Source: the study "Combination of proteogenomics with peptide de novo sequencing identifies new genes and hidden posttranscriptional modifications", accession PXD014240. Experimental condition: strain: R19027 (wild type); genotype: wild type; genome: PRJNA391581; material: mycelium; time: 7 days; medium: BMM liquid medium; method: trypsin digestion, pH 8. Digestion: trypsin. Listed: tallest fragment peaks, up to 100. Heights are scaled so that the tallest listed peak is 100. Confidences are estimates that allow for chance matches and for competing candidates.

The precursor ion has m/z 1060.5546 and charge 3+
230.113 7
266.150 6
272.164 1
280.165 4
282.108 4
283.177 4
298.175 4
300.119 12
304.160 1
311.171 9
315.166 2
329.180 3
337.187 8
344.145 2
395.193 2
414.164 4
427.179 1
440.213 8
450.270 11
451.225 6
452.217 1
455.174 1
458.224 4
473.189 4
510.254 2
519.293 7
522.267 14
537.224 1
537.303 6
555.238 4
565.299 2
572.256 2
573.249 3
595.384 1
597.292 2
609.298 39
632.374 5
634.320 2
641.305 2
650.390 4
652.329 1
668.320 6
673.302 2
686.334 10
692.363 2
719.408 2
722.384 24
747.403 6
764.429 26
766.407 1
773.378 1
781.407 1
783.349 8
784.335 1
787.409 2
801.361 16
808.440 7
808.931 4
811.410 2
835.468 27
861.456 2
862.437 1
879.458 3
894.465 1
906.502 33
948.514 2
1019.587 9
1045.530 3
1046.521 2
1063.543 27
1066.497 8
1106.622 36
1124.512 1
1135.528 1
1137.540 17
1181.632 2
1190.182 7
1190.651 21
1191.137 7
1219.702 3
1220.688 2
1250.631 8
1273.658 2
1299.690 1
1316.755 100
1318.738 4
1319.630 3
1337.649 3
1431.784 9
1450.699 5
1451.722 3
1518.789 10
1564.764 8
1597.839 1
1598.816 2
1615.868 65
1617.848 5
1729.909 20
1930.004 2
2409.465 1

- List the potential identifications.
  - GATVEDLDPPAALSLNPSDPISLALLSAFER | 0.99

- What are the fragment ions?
  - 304.160: y2 +ER
- 451.225: y3 +F
- 522.267: y4 +A
- 609.298: y5 +S
- 722.384: y6 +L
- 835.468: y7 +L
- 906.502: y8 +A
- 1019.587: y9 +L
- 1106.622: y10 +S
- 1219.702: y11 +I
- 1316.755: y12 +P
- 1431.784: y13 +D
- 1615.868: y15 +PS
- 808.440: y15²⁺
- 1729.909: y16 +N
- 1930.004: y18 +SL
- 230.113: b3 +GAT
- 329.180: b4 +V
- 458.224: b5 +E
- 573.249: b6 +D
- 686.334: b7 +L
- 801.361: b8 +D
- 1066.497: b11 +PPA
- 1137.540: b12 +A
- 1250.631: b13 +L
- 1337.649: b14 +S
- 1564.764: b16 +LN
- 1597.839: y15-H2O
- 1181.632: y23-NH3²⁺
- 311.171: b4-H2O
- 440.213: b5-H2O
- 555.238: b6-H2O
- 668.320: b7-H2O
- 783.349: b8-H2O
- 1319.630: b14-H2O
- 266.150: PPA internal
- 280.165: PIS-H2O internal
- 282.108: PSD-H2O internal
- 298.175: PIS internal
- 300.119: PSD internal
- 315.166: SLN internal
- 337.187: PPAA internal
- 344.145: VED internal
- 414.164: NPSD internal
- 450.270: PPAAL internal
- 473.189: EDLD internal
- 510.254: PSDPI internal
- 537.303: PPAALS internal
- 595.384: PISLAL internal